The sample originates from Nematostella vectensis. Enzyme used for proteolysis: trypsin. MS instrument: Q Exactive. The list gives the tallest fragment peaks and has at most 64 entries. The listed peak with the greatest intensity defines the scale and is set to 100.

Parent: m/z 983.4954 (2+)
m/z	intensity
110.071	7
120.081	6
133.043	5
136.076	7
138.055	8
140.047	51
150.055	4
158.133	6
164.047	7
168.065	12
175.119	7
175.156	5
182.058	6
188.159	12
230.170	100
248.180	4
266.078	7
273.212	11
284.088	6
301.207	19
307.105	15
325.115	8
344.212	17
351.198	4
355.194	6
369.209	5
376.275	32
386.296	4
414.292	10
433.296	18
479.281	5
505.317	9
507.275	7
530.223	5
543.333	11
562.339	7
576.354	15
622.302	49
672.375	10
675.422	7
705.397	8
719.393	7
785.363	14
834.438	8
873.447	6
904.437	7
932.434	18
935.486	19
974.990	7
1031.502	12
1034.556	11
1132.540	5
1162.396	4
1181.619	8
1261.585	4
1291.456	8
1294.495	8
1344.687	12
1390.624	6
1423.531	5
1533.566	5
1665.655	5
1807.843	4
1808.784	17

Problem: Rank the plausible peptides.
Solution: [TMT6plex]-NYDYFVTEEAEK[TMT6plex] [99%]

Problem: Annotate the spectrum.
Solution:
- 120.081: immonium F
- 136.076: immonium Y
- 230.170: intact tag
- 344.212: b1
- 376.275: y1
- 479.281: a2
- 505.317: y2
- 507.275: b2
- 576.354: y3
- 622.302: b3
- 705.397: y4
- 785.363: b4
- 834.438: y5
- 904.437: a5
- 932.434: b5
- 935.486: y6
- 1031.502: b6
- 1034.556: y7
- 1132.540: b7
- 1181.619: y8
- 1261.585: b8
- 1344.687: y9
- 1390.624: b9

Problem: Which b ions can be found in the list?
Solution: b1, b2, b3, b4, b5, b6, b7, b8 and b9.

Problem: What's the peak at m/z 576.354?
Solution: m/z 576.354 is assigned as y3, that is, the last 3 residues (AEK), charge 1+.